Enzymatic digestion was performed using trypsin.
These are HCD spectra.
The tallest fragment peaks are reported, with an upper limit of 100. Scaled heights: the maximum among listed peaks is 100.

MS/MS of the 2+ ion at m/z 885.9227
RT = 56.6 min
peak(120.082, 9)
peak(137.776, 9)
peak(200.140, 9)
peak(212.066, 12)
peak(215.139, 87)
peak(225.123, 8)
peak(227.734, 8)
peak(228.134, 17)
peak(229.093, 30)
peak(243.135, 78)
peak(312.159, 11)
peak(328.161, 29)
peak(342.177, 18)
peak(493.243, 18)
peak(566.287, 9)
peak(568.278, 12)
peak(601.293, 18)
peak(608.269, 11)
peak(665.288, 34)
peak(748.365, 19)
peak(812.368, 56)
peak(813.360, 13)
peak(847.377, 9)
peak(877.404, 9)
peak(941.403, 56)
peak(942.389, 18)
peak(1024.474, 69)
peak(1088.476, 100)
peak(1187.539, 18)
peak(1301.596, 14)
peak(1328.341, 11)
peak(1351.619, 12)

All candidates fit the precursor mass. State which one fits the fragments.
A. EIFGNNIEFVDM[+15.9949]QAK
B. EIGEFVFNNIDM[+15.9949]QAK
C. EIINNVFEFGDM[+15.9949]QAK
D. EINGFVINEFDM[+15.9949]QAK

C
b and y ion matches: 3 for A, 3 for B, 9 for C and 3 for D.

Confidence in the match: secure, 99%
Annotated peaks: 120.082 = Imm-F, 200.140 = y(2)-H2O, 215.139 = a(2), 225.123 = b(2)-H2O, 228.134 = IN internal, 229.093 = NN internal, 243.135 = b(2), 328.161 = NNV internal, 342.177 = INN internal, 493.243 = y(4), 566.287 = b(5)-H2O, 601.293 = y(6)-CH4SO, 608.269 = y(5), 665.288 = y(6), 748.365 = y(7)-CH4SO, 812.368 = y(7), 877.404 = prec-NH3++, 941.403 = y(8), 1024.474 = y(9)-CH4SO, 1088.476 = y(9), 1187.539 = y(10), 1301.596 = y(11), 1351.619 = y(12)-CH4SO